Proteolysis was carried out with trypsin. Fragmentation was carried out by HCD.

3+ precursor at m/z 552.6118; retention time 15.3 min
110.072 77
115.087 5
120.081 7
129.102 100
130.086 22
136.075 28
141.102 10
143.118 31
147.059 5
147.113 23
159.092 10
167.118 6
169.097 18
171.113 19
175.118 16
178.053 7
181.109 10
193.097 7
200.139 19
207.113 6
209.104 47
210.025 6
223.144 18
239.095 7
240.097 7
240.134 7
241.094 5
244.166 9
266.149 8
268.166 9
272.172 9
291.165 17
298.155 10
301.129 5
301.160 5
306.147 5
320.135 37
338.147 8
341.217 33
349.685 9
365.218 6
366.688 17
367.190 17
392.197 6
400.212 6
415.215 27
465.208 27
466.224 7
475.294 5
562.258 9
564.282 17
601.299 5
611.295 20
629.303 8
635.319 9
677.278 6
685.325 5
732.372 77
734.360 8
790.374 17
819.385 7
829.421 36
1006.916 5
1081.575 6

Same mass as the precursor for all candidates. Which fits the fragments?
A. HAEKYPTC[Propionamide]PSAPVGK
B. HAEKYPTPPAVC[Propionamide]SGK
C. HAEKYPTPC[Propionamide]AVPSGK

HAEKYPTPPAVC[Propionamide]SGK, labeled B. Match counts for b and y ions: 6 for A, 12 for B and 9 for C.

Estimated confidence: fairly high
Interpreted peaks: {"Imm-H": 110.072, "y1-H2O+": 129.102, "y1-NH3+": 130.086, "Imm-Y": 136.075, "int(PA-CO)": 141.102, "int(AV-CO)": 143.118, "y1+": 147.113, "int(PA)": 169.097, "int(AV)": 171.113, "a2+": 181.109, "b2+": 209.104, "int(PPA)": 266.149, "int(PAV)": 268.166, "y3+": 291.165, "b5-H2O++": 306.147, "b3-H2O+": 320.135, "b3+": 338.147, "int(PPAV)": 365.218, "y7++": 366.688, "y8++": 415.215, "y4+": 465.208, "y5+": 564.282, "b5-H2O+": 611.295, "b5+": 629.303, "y6+": 635.319, "y7+": 732.372, "y8+": 829.421}